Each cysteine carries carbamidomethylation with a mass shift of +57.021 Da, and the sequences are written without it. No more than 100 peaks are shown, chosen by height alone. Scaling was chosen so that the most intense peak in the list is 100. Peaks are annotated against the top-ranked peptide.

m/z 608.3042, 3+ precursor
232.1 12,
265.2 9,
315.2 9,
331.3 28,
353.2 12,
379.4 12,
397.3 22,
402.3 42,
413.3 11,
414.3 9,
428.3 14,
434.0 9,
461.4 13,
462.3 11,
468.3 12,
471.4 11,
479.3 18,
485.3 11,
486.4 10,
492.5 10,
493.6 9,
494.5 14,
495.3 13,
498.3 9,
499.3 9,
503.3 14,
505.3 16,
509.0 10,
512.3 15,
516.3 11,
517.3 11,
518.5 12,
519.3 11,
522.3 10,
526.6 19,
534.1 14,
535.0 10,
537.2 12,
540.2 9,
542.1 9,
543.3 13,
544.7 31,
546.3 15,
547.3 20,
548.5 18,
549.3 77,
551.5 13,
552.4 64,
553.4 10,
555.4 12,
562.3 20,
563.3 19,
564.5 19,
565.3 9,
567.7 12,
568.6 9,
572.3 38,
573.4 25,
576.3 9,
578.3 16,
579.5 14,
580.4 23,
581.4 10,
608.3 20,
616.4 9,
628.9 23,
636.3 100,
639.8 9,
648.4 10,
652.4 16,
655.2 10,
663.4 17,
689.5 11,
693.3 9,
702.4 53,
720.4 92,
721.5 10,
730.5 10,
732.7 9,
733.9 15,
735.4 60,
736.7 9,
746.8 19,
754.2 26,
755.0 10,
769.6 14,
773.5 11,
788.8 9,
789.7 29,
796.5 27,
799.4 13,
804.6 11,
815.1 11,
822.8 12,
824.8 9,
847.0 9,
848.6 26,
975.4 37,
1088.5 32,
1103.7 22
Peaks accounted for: 331.3 [y3 +VGR]; 402.3 [y4 +A]; 549.3 [y5 +F]; 636.3 [y6 +S]; 735.4 [y7 +V]; 848.6 [y8 +I]; 1103.7 [y11 +PSA]; 552.4 [y11(2+)]; 732.7 [y14(2+) +SCI]; 720.4 [b7]; 975.4 [b10 +PSA]; 1088.5 [b11 +I]; 544.7 [b11(2+)]; 799.4 [b8-H2O]; 232.1 [y2 or b2]; 702.4 [b14-H2O(2+) or b7-H2O]; 796.5 [y16(2+) or b16(2+)]; 721.5 [b7 13C]
Peptide: CAAGSCIPSAIVSFAVGR
How sure: confident, 99%
Modified residues: only the fixed ones; Chemical formula: C77H127N23O24S2; Monoisotopic mass: 1821.8866 Da; Precursor mass error: +2.3 ppm; Bond coverage: 8 of 17; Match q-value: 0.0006; Precursor neutral mass: 1821.891 Da; Stretches of unproven order: C1-G4, S5-I7, P8-A10, V16-R18

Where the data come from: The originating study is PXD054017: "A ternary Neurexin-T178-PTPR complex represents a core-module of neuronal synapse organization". Organisms in this study: Mus musculus and Rattus norvegicus. Sample details: material: brain membrane fraction; treatment: affinity purification with anti-NRX1-3; method: Orbitrap Elite, CID top10. The peptides result from digestion with trypsin. Expect fragment mass errors of up to 0.5 m/z.